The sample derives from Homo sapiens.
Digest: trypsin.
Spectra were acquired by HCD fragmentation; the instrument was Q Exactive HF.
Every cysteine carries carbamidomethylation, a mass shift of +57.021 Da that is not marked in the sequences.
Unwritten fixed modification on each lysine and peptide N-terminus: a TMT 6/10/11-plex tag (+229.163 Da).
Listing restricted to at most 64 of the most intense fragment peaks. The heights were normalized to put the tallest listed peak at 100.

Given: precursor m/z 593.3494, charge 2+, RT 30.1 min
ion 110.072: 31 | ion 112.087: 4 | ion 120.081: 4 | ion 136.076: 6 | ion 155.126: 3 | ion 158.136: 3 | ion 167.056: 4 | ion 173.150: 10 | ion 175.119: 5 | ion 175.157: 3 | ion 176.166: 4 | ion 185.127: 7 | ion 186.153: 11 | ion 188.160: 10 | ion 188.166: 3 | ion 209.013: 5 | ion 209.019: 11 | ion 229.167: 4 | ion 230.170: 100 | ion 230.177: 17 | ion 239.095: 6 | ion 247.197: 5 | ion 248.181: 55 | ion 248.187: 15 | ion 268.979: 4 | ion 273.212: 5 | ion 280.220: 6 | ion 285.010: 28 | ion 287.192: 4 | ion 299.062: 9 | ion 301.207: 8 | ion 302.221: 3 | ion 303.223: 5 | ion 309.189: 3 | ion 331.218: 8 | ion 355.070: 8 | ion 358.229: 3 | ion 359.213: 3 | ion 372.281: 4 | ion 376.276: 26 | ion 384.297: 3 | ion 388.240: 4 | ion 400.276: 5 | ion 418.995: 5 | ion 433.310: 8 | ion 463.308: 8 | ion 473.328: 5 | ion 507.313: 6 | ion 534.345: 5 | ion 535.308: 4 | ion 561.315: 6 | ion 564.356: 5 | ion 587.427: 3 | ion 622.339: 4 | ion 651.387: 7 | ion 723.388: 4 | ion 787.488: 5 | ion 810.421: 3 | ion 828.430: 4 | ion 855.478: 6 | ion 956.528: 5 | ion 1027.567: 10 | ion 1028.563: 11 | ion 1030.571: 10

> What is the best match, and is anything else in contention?
  TGFSTSK, 0.99

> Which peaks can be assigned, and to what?
y1 376.276, y2 463.308, y3 564.356, y4 651.387, y6 855.478, b1 331.218, b2 388.240, b3 535.308, b4 622.339, b5 723.388, b6 810.421, a1 303.223, a3 507.313, immonium F 120.081, tag ion 230.170